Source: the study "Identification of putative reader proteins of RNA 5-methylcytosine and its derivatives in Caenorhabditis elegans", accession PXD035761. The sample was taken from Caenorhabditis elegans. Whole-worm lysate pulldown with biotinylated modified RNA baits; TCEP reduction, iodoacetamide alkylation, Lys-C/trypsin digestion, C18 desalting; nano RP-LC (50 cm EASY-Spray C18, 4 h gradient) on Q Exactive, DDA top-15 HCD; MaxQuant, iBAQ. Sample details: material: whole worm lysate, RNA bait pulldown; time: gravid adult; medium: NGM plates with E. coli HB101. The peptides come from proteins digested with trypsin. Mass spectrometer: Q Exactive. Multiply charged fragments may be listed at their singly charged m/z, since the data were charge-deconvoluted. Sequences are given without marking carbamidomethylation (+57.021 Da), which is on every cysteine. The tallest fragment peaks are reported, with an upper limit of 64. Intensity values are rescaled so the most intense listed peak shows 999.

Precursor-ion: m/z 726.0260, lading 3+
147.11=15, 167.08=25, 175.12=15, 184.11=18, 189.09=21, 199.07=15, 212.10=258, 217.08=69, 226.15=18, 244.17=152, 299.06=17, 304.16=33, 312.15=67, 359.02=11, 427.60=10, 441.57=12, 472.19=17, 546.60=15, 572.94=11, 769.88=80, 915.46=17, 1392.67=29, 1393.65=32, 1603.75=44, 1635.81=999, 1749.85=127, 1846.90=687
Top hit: DTIPNPPRPGQQQSEASEPK
How sure: 90%
Modifications: none
Calculated mass: 2175.0556 Da
Precursor error: +0.3 ppm
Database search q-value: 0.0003
Interpreted peaks: y1 = 147.11 | internal-PN-CO = 184.11 | a2 = 189.09 | b2-H2O = 199.07 | internal-PN = 212.10 | b2 = 217.08 | y2-H2O = 226.15 | y2 = 244.17 | b3-H2O = 312.15 | y14^2 = 769.88 | y15 = 1635.81 | y16 = 1749.85 | y17 = 1846.90